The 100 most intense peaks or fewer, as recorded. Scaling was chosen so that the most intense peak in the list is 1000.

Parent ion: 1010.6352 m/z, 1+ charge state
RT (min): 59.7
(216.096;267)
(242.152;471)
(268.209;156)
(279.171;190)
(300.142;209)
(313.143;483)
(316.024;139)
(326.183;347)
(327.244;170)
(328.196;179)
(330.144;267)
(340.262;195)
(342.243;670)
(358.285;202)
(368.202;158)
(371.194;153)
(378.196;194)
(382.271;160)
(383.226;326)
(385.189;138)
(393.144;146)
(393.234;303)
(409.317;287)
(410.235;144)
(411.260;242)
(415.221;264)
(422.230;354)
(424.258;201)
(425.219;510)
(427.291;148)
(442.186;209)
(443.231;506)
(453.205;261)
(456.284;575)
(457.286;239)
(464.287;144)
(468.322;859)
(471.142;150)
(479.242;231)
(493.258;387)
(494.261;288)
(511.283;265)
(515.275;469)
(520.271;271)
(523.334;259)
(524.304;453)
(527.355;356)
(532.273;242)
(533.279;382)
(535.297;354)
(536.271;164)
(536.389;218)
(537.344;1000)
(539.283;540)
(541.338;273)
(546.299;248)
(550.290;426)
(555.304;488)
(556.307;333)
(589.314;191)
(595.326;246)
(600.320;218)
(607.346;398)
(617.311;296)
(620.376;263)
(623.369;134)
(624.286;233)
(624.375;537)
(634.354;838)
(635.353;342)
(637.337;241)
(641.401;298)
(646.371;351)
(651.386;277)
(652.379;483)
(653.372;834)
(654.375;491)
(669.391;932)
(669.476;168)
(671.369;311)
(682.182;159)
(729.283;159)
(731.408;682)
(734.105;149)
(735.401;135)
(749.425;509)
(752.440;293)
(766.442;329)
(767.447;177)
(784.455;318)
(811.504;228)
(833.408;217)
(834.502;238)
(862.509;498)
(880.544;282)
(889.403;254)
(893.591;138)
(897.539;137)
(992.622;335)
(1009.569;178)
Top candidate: IILQSNPLL, probability 99%
Mods: none
Calculated monoisotopic mass: 1009.6172 Da
Identified fragments: 342.243 y3, 456.284 y4, 671.369 y6, 784.455 y7, 897.539 y8, 340.262 b3, 468.322 b4, 669.391 b6, 766.442 b7, 653.372 y6-H2O, 537.344 b5-H2O, 651.386 b6-H2O, 652.379 b6-NH3, 749.425 b7-NH3, 862.509 b8-NH3, 641.401 a6, 992.622 precursor-H2O, 330.144 internal QSN, 443.231 internal LQSN, 457.286 y4 13C, 654.375 y6-H2O 13C, 767.447 b7 13C

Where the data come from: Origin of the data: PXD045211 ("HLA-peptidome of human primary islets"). Sampled organism(s): Homo sapiens. Conditions of this sample: material: pancreatic islets; clinical group: non-diabetic donor; treatment: none (untreated); extract: HLA class I-bound peptides (W6/32 immunoprecipitation). These are peptides measured without any protease digest. Measured on timsTOF SCP.